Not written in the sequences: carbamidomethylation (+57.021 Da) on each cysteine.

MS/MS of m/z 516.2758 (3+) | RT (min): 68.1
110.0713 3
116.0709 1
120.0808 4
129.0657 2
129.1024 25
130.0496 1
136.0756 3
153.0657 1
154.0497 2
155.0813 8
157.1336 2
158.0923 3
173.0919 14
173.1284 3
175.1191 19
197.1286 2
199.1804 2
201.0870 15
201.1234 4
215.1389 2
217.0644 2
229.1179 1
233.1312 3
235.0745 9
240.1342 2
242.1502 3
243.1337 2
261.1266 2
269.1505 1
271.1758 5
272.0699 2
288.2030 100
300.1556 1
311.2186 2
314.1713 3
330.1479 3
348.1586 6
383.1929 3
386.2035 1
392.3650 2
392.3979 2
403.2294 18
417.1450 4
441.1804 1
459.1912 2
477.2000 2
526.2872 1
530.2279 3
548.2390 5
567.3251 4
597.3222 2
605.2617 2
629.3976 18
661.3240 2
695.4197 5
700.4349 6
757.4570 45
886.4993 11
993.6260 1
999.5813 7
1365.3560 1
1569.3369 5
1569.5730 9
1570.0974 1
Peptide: AEISM[Oxidation]LEGAILDIR 99%
Modifications: oxidation on M5
Precursor error: -1.1 ppm
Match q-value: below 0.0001
Neutral mass: 1545.806 Da
Residues the ladder does not order: A1-E2, S4-M5
Ion assignments: y2+ 288.2030, y7+ 757.4570, y1+ 175.1191, y5+ 629.3976, y3+ 403.2294, b2+ 201.0870, a2+ 173.0919, y8+ 886.4993, int. SM[Oxidation] 235.0745, y9+ 999.5813, y6+ 700.4349, int. ISM[Oxidation] 348.1586, b5+ 548.2390, y2-NH3+ 271.1758, int. IS 201.1234, int. IS-CO 173.1284, y1-NH3+ 158.0923, b3+ 314.1713, b4-H2O+ 383.1929, b5-H2O+ 530.2279, int. GAI 242.1502, int. ISM[Oxidation]-H2O 330.1479, int. M[Oxidation]L-CO 233.1312, int. EISM[Oxidation] 477.2000, int. SM[Oxidation]-H2O 217.0644, int. EI-CO 215.1389, int. GA 129.0657, b6+ 661.3240, b6-CH4SO+ 597.3222, int. EI 243.1337, int. M[Oxidation]L 261.1266, int. LEG 300.1556, y3-NH3+ 386.2035, int. LD 229.1179

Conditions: Species: Schistosoma mansoni. Recorded for this sample: material: esophageal fragment; time: adult, 45 days after mouse infection. The peptides come from proteins digested with trypsin.